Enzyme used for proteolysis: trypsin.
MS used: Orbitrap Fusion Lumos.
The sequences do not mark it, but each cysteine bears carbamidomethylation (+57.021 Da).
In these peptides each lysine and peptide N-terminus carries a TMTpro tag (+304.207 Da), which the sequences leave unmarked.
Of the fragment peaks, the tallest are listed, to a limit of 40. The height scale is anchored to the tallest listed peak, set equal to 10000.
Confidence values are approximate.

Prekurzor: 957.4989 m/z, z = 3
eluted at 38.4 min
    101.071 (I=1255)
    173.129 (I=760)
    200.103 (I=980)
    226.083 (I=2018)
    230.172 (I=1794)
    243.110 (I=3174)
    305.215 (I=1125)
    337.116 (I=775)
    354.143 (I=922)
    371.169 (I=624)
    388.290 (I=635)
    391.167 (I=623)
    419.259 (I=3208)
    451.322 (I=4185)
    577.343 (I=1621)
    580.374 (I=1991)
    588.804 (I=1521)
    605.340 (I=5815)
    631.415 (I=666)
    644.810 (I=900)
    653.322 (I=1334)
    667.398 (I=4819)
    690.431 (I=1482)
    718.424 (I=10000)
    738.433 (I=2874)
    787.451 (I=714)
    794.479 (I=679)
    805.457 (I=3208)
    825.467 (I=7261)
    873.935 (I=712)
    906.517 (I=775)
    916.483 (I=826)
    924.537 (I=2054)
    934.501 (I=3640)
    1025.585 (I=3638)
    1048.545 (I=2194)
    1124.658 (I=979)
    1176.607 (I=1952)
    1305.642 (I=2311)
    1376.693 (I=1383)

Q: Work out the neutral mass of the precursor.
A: M = (m/z − 1.00728) × 3 = 2869.475 Da.

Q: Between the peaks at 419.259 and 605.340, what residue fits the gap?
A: The separation is 186.081, consistent with tryptophan (W) at residue mass 186.079.

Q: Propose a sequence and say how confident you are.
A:
1. NWISENQEAQNQVTVSASEK - almost certain, 99%

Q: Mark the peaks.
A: b3 718.424, y5 825.467, b2 605.340, y3 667.398, y1 451.322, b5 934.501, y7 1025.585, b1 419.259, b4 805.457, internal-NQ 243.110, y4 738.433, b8 1305.642, b6 1048.545, y6 924.537, b7 1176.607, a2 577.343, a3 690.431, b9 1376.693, imm(Q) 101.071, intact tag 305.215, internal-AQ 200.103, y8 1124.658, b5-H2O 916.483, b4-H2O 787.451, internal-QNQ 371.169

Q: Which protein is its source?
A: PEX5-related protein (Pex5l, Q8C437), residues 235 to 254.

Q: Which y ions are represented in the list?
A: y1, y3, y4, y5, y6, y7 and y8.

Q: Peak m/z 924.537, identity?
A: The ion observed at m/z 924.537 is y6. It represents the last 6 residues (VSASEK), charge 1+.